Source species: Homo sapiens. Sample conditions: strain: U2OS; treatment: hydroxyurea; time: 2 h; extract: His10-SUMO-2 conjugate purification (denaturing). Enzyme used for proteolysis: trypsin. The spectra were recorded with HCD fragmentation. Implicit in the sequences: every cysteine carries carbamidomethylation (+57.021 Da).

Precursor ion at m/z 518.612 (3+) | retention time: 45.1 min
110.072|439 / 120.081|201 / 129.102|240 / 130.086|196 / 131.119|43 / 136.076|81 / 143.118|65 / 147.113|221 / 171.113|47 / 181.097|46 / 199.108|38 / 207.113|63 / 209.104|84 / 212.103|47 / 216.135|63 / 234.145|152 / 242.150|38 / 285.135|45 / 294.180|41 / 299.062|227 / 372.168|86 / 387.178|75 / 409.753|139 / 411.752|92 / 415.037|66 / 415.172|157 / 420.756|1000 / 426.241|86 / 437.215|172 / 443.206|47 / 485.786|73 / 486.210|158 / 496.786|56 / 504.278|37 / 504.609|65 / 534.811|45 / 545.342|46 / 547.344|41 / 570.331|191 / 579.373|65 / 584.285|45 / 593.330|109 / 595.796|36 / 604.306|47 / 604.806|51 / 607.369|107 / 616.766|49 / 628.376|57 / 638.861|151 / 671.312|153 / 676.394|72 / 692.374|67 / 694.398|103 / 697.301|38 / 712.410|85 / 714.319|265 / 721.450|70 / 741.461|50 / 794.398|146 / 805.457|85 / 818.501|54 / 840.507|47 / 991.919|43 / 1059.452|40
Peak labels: 420.756 is y7(2+), 110.072 is Imm-H, 714.319 is b6, 129.102 is y1-18, 147.113 is y1, 120.081 is Imm-F, 130.086 is y1-17, 570.331 is y10(2+), 437.215 is int HAID, 486.210 is b4, 415.172 is b3, 234.145 is y2, 638.861 is y11(2+), 411.752 is y7-18(2+), 426.241 is y11(3+), 209.104 is int HA, 387.178 is a3, 216.135 is y2-18, 604.806 is b10(2+) isotope, 604.306 is b10(2+), 840.507 is y7, 285.135 is int FH, 534.811 is y9(2+), 547.344 is y5
Rank 1: (carb)-SFHAIDHRLSISK
Conf.: 0.99
Could also be: -
Mods: carbamylation on the N-terminus
Formula: C68H108N22O20
Calculated mass: 1552.8110 Da
Share of listed intensity explained: 60%
Protein: Zinc finger and BTB domain-containing protein 38 (ZBTB38, Q8NAP3)
Location: 537-549